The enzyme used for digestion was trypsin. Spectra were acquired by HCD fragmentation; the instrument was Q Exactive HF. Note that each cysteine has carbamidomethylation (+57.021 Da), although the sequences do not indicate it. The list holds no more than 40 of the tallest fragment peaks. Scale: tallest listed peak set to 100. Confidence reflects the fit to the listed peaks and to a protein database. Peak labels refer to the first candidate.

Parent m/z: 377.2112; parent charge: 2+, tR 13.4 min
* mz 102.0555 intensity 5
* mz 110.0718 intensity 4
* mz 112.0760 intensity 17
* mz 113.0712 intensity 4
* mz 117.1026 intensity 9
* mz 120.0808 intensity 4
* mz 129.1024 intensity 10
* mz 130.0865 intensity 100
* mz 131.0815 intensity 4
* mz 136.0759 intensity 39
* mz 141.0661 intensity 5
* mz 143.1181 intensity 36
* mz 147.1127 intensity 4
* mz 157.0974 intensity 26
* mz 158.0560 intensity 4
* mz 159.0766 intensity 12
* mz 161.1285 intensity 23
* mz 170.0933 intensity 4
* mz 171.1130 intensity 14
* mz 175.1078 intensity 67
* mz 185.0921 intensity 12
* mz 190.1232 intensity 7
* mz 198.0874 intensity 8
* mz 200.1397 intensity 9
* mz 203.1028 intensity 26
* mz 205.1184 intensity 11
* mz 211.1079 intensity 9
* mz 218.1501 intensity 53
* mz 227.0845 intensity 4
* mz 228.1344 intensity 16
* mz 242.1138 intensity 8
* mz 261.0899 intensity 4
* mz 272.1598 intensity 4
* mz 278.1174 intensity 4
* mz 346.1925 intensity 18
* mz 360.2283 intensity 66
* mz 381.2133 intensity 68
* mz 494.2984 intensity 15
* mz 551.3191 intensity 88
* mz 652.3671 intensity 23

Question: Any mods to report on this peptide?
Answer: No.

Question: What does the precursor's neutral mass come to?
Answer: Computed: 752.408 Da. Method: (m/z − 1.00728) × 2.

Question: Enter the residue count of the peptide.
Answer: Its length is 7 residues.

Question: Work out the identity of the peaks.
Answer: y1 +K = 147.1127; y2 +A = 218.1501; y3 +Y = 381.2133; y4 +I = 494.2984; y5 +G = 551.3191; y6 +T = 652.3671; b2 +TT = 203.1028; y1-H2O = 129.1024; y1-NH3 = 130.0865; y2-H2O = 200.1397; b2-H2O = 185.0921; b3-H2O = 242.1138; a2 = 175.1078; internal-TG-CO = 131.0815; internal-TG-H2O = 141.0661; internal-GI-CO = 143.1181; internal-TG = 159.0766; internal-GI = 171.1130; internal-TGI = 272.1598; immonium Y = 136.0759

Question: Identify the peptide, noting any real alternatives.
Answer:
  TTGIYAK	secure

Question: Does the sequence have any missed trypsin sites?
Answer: None were missed.

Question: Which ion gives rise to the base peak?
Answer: That peak, m/z 130.0865, is y1-NH3: the last residue (K), charge 1+ after loss of ammonia.

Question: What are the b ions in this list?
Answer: b2.

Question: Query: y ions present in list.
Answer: y1, y2, y3, y4, y5 and y6.